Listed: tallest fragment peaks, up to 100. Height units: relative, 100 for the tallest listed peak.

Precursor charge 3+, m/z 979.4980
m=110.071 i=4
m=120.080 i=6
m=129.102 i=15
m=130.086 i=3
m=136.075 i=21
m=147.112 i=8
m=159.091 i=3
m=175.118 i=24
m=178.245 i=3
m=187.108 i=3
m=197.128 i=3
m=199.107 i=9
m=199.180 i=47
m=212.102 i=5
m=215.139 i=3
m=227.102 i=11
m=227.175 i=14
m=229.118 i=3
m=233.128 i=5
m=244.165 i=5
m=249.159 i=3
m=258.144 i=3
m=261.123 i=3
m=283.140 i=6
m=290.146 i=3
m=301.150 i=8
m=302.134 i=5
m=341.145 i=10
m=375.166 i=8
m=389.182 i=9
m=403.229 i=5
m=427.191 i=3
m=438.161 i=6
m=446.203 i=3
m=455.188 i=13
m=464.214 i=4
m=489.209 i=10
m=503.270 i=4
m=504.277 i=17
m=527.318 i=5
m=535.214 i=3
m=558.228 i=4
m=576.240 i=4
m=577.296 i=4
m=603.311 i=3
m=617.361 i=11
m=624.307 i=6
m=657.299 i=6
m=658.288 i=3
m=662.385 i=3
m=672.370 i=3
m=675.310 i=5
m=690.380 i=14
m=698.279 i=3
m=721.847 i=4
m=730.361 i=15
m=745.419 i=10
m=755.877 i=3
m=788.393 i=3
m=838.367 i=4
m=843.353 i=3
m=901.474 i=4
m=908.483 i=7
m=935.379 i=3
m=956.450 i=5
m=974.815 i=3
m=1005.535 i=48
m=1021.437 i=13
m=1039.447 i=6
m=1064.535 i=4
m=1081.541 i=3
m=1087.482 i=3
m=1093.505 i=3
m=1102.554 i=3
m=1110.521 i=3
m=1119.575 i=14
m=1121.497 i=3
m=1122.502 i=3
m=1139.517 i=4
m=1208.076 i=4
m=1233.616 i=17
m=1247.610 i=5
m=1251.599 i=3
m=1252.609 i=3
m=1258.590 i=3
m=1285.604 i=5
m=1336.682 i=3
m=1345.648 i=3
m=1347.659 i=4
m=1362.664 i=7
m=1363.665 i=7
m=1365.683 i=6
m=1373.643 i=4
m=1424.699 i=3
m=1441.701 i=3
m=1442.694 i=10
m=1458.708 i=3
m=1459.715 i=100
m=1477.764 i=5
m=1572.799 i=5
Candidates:
1) LIDGKYPNYNSVIPENNPYQITIDR, 0.99
Mods: none | Chemical formula: C132H202N34O42 | Theoretical neutral mass: 2935.4716 Da | Error: +0.2 ppm | Explained intensity: 74% | Bond coverage: 18 of 24 | Precursor neutral mass: 2935.472 Da | Residues the ladder does not order: D3-K5, P7-N8, N10-V12
Marked peaks:
136.075: imm(Y)
175.118: y(1)
187.108: internal SV
197.128: internal IT-H2O
199.107: internal PE-CO
199.180: a(2)
212.102: internal PN
215.139: internal IT
227.102: internal PE
227.175: b(2)
229.118: internal ID
233.128: internal YP-CO
261.123: internal YP
290.146: y(2)
301.150: internal DGK
341.145: internal PEN
375.166: internal YPN
389.182: internal PYQ
403.229: y(3)
455.188: internal PENN
464.214: internal DGKY
489.209: internal PNYN
503.270: y(8) 2+
504.277: y(4)
527.318: b(5)
576.240: internal PNYNS
603.311: internal PYQIT
617.361: y(5)
624.307: b(11)-H2O 2+
662.385: a(6)
672.370: b(6)-H2O
675.310: internal PNYNSV
690.380: b(6)
721.847: y(12)-NH3 2+
730.361: y(12) 2+
745.419: y(6)
901.474: b(8)
908.483: y(7)
1005.535: y(8)
1064.535: b(9)
1102.554: y(9)-NH3
1119.575: y(9)
1233.616: y(10)
1247.610: b(11)-H2O
1347.659: b(12)-NH3
1362.664: y(11)
1363.665: y(11) 13C
1441.701: y(12)-H2O
1442.694: y(12)-NH3
1459.715: y(12)
1477.764: b(13)
1572.799: y(13)

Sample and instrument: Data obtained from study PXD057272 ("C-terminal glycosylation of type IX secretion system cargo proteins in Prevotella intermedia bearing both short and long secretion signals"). Species sampled: Prevotella intermedia ATCC 25611 = DSM 20706. Experimental condition: strain: ATCC 25611; medium: brain-heart infusion and tryptic soy broth with hemin, vitamin K and cysteine; time: 24 h growth. Proteins were subjected to digestion with trypsin. Measurements were performed with Orbitrap Fusion Lumos as the instrument.